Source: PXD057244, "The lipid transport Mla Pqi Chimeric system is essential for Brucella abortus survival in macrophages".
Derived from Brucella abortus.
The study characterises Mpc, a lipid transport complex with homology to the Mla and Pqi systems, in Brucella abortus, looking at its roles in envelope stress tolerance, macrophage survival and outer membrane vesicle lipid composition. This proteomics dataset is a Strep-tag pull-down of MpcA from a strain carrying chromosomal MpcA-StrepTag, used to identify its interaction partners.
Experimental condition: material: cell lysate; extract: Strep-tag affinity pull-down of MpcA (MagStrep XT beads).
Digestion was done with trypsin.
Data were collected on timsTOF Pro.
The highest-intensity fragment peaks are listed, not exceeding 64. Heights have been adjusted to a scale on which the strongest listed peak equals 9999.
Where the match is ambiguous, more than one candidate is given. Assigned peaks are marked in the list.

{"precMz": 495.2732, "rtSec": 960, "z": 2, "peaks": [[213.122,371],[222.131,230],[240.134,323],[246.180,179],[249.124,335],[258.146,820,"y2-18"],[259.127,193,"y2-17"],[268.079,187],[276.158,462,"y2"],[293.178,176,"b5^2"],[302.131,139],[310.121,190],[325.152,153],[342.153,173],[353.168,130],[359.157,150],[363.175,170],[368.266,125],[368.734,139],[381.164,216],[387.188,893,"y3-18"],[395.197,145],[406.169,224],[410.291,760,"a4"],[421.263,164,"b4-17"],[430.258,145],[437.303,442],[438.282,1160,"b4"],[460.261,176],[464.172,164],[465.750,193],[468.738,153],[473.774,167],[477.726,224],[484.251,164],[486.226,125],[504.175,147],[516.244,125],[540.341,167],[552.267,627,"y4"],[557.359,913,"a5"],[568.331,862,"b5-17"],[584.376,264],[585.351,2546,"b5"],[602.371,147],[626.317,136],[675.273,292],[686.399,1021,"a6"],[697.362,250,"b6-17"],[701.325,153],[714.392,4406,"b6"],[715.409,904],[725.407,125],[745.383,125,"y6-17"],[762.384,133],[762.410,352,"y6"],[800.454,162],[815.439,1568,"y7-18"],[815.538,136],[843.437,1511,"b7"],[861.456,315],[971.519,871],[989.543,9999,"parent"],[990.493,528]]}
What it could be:
* RAPIFEEK: 0.98
PTMs: none
Chemical formula: C45H72N12O13
Explained intensity: 74%
Precursor neutral mass: 988.532 Da
Residues the ladder does not order: R1-A2, P3-I4